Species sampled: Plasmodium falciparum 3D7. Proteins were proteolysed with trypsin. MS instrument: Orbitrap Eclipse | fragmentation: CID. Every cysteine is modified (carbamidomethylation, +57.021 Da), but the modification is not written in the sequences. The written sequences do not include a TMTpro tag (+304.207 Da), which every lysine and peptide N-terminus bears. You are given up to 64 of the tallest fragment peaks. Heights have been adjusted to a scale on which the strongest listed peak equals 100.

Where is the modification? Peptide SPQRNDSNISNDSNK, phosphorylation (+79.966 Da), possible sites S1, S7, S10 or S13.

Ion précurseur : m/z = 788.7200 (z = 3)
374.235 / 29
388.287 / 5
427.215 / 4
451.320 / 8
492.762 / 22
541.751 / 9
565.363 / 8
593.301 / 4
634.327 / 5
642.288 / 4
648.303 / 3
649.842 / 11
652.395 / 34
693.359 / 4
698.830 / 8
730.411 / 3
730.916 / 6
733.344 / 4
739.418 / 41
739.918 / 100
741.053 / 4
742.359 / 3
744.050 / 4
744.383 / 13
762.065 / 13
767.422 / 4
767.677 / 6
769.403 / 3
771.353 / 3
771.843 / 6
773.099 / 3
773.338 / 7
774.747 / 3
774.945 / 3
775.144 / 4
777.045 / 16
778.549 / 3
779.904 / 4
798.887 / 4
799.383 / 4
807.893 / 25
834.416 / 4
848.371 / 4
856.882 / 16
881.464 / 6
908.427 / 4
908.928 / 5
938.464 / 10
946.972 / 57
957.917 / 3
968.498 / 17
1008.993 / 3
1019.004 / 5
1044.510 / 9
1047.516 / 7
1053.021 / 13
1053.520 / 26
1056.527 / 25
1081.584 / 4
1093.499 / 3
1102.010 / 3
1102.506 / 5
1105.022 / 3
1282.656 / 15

b6^2+ at 541.751, y14^2+ at 946.972 and y9 at 1282.656 can be matched with the modification on S1, but not with it on S7. The evidence from y14^2+ at 946.972, y6 at 968.498 and y9 at 1282.656 fits S1 and not S10. Take y3 at 652.395, y14^2+ at 946.972 and y6 at 968.498: this evidence fits S1 and not S13. Site assignment: S1 (S[Phospho]PQRNDSNISNDSNK).

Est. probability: 0.99
Peak identities:
427.215,b4^2+
451.320,y1
492.762,b6-H3PO4^2+
541.751,b6^2+
565.363,y2
593.301,b8-H3PO4^2+
642.288,b8^2+
649.842,b9-H3PO4^2+
652.395,y3
693.359,b10-H3PO4^2+
698.830,b9^2+
733.344,b10-H2O^2+
767.422,y4
807.893,b12-H3PO4^2+
834.416,y12^2+
848.371,b12-NH3^2+
856.882,b12^2+
881.464,y5
908.427,b14-H3PO4^2+
908.928,b14-H3PO4^2+ isotope
938.464,y14-NH3^2+
946.972,y14^2+
968.498,y6
1081.584,y7
1282.656,y9